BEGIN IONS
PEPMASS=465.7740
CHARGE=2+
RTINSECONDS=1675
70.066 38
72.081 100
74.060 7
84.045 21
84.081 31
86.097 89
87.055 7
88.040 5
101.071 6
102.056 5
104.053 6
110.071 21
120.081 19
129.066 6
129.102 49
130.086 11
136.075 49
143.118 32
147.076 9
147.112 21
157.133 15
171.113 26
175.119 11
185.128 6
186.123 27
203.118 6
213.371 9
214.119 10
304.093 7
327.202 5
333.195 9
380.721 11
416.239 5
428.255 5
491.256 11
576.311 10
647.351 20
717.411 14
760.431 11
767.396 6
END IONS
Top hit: VAIADKWK (prob. 0.99)
Modifications: none | Formula: C44H71N11O11 | Monoisotopic mass: 929.5335 Da | Precursor error: -0.0 ppm | Intensity explained: 60% | Order not shown by the fragments: D5-K6
Fragment matches:
- 72.08: Imm-V
- 84.08: Imm-K-NH3
- 86.10: Imm-L/I
- 88.04: Imm-D
- 129.10: y1-H2O
- 130.09: y1-NH3
- 143.12: a2
- 147.11: y1
- 157.13: internal AI-CO
- 171.11: b2
- 185.13: internal AI
- 333.20: y2
- 380.72: y6++
- 416.24: y7++
- 576.31: y4
- 647.35: y5
- 760.43: y6

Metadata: Sample source (organism): Maribacter sp. MAR_2009_72. Experimental condition: strain: MAR_2009_72 (DSM 29384); material: cells; medium: HaHa_100V with 0.3 g/L casamino acids; treatment: galactose; dose: 2 g/L; time: harvest at OD600 0.25. Digestion enzyme: trypsin. Instrument and fragmentation method: Q Exactive HF, HCD.